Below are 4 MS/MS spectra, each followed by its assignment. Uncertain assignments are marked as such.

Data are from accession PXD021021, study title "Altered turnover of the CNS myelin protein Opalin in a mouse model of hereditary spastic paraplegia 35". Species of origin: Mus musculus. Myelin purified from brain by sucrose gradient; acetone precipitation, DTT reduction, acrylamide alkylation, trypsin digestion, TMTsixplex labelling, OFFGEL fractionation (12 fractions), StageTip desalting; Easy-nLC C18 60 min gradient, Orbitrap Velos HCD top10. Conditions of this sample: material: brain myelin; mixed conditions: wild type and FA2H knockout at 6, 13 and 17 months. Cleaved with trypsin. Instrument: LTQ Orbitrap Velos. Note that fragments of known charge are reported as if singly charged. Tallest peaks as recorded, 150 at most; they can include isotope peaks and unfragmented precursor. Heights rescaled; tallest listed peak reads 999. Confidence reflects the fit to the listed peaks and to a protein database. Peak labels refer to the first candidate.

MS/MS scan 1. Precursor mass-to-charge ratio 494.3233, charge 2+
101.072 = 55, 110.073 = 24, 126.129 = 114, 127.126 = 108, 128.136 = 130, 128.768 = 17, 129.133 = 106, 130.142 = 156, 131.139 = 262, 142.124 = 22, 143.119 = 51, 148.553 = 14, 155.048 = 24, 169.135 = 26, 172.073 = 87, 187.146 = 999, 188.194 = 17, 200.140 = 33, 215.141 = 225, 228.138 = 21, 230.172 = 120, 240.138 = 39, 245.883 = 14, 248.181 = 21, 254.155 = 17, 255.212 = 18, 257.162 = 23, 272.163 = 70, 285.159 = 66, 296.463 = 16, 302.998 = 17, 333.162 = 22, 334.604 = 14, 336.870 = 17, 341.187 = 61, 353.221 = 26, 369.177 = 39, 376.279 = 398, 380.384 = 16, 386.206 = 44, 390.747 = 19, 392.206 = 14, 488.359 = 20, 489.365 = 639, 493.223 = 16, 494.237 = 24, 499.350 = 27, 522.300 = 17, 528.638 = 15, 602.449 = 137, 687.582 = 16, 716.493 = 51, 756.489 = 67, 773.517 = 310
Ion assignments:
| m/z | ion |
|---|---|
| 376.279 | y1 |
| 489.365 | y2 |
| 602.449 | y3 |
| 716.493 | y4 |
| 773.517 | y5 |
| 215.141 | b2 |
| 272.163 | b3 |
| 386.206 | b4 |
| 756.489 | y5-NH3 |
| 254.155 | b3-H2O |
| 369.177 | b4-NH3 |
| 187.146 | a2 |
| 172.073 | GN internal |
| 200.140 | NI-CO internal |
| 228.138 | NI internal |
| 285.159 | LGN internal |
| 230.172 | cleaved tag |
| 126.129 | tag reporter |
| 127.126 | tag reporter |
| 128.136 | tag reporter |
| 129.133 | tag reporter |
| 130.142 | tag reporter |
| 131.139 | tag reporter |
Possible peptides: {"TLGNILK(+229.16)": "95%"}
Modified residues: a TMT 6/10/11-plex tag on K7 | Precursor mass error: -0.7 ppm | Bond coverage: 5 of 6 | Observed mass: 986.632 Da

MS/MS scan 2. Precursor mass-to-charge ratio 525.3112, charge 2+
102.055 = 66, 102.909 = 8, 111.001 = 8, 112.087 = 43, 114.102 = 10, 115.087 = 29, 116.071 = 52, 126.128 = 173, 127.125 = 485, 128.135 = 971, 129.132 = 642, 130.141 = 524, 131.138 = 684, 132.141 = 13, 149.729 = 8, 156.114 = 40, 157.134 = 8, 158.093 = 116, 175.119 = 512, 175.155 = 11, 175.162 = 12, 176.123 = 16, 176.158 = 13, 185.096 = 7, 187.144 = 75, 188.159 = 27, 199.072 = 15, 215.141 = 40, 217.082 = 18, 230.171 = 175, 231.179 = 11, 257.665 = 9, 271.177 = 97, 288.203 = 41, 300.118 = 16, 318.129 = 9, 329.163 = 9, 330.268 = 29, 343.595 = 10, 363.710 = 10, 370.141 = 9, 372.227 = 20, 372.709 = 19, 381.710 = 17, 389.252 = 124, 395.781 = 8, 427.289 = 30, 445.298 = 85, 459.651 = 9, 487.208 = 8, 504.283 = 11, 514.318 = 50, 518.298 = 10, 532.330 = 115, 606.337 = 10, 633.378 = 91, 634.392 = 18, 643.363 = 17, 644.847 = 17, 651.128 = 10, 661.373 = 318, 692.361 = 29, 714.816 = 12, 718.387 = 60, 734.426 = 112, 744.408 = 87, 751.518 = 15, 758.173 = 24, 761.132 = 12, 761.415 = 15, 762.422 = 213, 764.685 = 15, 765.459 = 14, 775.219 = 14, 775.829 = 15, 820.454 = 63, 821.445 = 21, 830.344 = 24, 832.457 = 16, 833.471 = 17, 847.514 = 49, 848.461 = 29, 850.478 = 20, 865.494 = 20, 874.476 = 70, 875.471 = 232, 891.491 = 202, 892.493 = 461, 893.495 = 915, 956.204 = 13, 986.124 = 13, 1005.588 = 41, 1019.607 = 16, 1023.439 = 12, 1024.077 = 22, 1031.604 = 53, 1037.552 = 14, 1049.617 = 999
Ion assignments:
| m/z | ion |
|---|---|
| 175.119 | y1 |
| 288.203 | y2 |
| 389.252 | y3 |
| 518.298 | y4 |
| 692.361 | y6 |
| 445.298 | b2 |
| 532.330 | b3 |
| 661.373 | b4 |
| 762.422 | b5 |
| 381.710 | b5++ |
| 158.093 | y1-NH3 |
| 271.177 | y2-NH3 |
| 372.227 | y3-NH3 |
| 427.289 | b2-H2O |
| 514.318 | b3-H2O |
| 643.363 | b4-H2O |
| 744.408 | b5-H2O |
| 372.709 | b5-H2O++ |
| 330.268 | a1 |
| 633.378 | a4 |
| 734.426 | a5 |
| 1049.617 | prec |
| 300.118 | SET-H2O internal |
| 318.129 | SET internal |
| 102.055 | imm(E) |
| 112.087 | imm(R-NH3) |
| 230.171 | cleaved tag |
| 126.128 | tag reporter |
| 127.125 | tag reporter |
| 128.135 | tag reporter |
| 129.132 | tag reporter |
| 130.141 | tag reporter |
| 131.138 | tag reporter |
| 132.141 | tag reporter 13C |
| 176.123 | y1 13C |
Possible peptides: {"(+229.16)-KSSETLR": "65%", "K(+229.16)SSETLR": "15%"}
The site of the modification is ambiguous.
Observed mass: 1048.608 Da

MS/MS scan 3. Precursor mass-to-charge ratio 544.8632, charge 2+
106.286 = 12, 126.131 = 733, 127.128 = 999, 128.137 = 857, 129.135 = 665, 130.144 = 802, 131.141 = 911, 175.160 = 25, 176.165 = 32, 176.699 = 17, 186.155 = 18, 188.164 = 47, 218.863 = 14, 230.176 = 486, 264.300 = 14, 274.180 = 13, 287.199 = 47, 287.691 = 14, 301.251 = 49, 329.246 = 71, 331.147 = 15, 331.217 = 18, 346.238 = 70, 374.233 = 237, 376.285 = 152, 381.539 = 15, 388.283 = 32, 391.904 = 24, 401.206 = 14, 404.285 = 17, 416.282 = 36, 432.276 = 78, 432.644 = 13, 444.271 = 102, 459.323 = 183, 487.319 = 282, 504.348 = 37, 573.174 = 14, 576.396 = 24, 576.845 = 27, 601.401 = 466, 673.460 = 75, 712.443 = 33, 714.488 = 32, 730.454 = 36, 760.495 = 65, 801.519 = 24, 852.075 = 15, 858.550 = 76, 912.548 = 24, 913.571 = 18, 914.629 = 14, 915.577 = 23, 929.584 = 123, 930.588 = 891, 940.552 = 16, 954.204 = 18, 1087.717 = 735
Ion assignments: no ion series assigned
Possible peptides: unknown
Observed mass: 1087.712 Da

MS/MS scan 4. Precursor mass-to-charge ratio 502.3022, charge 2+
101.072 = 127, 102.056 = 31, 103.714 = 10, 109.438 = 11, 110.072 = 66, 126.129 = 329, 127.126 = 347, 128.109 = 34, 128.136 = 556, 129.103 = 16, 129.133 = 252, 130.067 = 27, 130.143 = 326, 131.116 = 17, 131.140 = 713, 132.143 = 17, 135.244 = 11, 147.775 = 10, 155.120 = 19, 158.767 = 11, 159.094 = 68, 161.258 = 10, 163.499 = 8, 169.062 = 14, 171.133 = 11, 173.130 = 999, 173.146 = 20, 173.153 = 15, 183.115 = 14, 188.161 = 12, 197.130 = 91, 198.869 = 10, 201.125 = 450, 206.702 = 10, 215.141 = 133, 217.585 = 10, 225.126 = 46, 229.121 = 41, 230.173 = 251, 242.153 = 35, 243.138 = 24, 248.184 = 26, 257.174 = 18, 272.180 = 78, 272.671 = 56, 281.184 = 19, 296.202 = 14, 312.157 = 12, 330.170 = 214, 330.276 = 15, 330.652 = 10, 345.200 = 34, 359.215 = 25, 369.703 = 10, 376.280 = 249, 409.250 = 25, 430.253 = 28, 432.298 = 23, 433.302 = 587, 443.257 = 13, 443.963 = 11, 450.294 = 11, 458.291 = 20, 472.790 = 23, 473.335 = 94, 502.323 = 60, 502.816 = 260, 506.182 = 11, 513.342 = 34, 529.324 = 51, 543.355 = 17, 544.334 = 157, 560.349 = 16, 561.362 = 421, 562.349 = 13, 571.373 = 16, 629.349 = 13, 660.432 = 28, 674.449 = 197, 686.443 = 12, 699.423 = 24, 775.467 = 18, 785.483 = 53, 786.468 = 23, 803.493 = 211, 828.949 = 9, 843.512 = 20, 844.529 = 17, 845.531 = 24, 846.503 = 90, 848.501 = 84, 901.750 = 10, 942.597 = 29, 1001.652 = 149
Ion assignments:
| m/z | ion |
|---|---|
| 376.280 | y1 |
| 433.302 | y2 |
| 561.362 | y3 |
| 674.449 | y4 |
| 803.493 | y5 |
| 201.125 | b2 |
| 330.170 | b3 |
| 443.257 | b4 |
| 543.355 | y3-H2O |
| 544.334 | y3-NH3 |
| 785.483 | y5-H2O |
| 786.468 | y5-NH3 |
| 183.115 | b2-H2O |
| 312.157 | b3-H2O |
| 173.130 | a2 |
| 215.141 | EL-CO internal |
| 225.126 | EL-H2O internal |
| 229.121 | VE internal |
| 242.153 | LQ internal |
| 243.138 | EL internal |
| 101.072 | imm(Q) |
| 102.056 | imm(E) |
| 230.173 | cleaved tag |
| 126.129 | tag reporter |
| 127.126 | tag reporter |
| 128.136 | tag reporter |
| 129.133 | tag reporter |
| 130.143 | tag reporter |
| 131.140 | tag reporter |
| 132.143 | tag reporter 13C |
Possible peptides: {"TVELQGK(+229.16)": "98%"}
Modified residues: a TMT 6/10/11-plex tag on K7 | Precursor mass error: -1.4 ppm | Bond coverage: 5 of 6 | Observed mass: 1002.590 Da